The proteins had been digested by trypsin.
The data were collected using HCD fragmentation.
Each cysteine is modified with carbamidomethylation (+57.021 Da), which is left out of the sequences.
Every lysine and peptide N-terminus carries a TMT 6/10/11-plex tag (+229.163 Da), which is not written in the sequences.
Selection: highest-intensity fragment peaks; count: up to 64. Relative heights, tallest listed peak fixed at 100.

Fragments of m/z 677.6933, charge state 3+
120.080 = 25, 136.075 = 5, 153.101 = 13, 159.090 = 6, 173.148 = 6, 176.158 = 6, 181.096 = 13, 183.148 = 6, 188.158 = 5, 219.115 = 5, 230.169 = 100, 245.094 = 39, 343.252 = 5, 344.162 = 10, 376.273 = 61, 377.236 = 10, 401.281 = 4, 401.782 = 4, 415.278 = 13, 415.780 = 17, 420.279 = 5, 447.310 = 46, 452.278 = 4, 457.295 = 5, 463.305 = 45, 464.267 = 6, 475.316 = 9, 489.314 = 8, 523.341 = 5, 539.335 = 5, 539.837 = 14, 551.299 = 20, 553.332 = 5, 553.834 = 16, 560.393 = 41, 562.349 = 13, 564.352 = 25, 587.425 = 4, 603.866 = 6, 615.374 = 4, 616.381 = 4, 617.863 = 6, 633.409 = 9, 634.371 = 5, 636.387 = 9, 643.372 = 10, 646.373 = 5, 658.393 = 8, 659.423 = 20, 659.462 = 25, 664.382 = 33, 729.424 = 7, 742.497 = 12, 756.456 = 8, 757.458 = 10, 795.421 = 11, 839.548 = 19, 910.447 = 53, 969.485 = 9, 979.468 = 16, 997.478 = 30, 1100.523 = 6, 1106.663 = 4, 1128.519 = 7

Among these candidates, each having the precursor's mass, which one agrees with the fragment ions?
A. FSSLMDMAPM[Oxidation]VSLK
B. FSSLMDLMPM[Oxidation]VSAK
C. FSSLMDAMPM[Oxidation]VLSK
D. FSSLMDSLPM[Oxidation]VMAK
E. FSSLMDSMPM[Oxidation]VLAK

Answer: E (FSSLMDSMPM[Oxidation]VLAK). Matched b and y ions stand at 7 for A, 9 for B, 8 for C, 9 for D and 13 for E.

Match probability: 0.98
Annotation:
intact tag 230.169
y1 376.273
b6 910.447
y2 447.310
y3 560.393
PM[Oxidation] internal 245.094
b4 664.382
b7 997.478
F immonium 120.080
y4 659.462
b3 551.299
y6-CH4SO 839.548
b7-H2O 979.468
y5-CH4SO 742.497
b5 795.421
PM[Oxidation]V internal 344.162
b1 377.236
a4 636.387
a7 969.485
b8 1128.519
b2 464.267
a8 1100.523
y6-CH4SO^2 420.279
b4-H2O 646.373
y6^2 452.278